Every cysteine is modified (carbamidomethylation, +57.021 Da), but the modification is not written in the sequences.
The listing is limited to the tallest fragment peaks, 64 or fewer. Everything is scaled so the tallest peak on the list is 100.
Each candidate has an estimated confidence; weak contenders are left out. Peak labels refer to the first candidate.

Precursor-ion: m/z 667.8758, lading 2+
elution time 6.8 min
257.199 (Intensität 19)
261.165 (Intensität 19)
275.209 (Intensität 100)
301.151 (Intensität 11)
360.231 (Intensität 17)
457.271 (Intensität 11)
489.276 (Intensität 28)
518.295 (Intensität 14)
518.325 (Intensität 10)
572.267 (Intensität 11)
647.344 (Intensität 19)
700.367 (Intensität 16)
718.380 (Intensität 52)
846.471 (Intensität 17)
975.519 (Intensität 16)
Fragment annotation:
275.209 → y2
518.295 → y4
647.344 → y5
718.380 → y6
846.471 → y7
975.519 → y8
261.165 → b2
360.231 → b3
489.276 → b4
257.199 → y2-H2O
700.367 → y6-H2O
Candidate: FIVEKAEQDKK (confident, 99%)
Modified residues: none; Chemical formula: C60H99N15O19; Precursor mass error: +9.6 ppm; Matched intensity: 88%; Cleavages seen: 7 of 10; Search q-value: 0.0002; Taxon: Hordeum vulgare; Precursor neutral mass: 1333.737 Da; Order not shown by the fragments: F1-I2, Q8-D9

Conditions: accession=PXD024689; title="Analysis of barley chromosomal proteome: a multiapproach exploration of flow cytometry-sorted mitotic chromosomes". The sample was taken from Hordeum vulgare. Recorded for this sample: strain: Morex. Protein cleavage by trypsin. The mass spectrometer was maXis.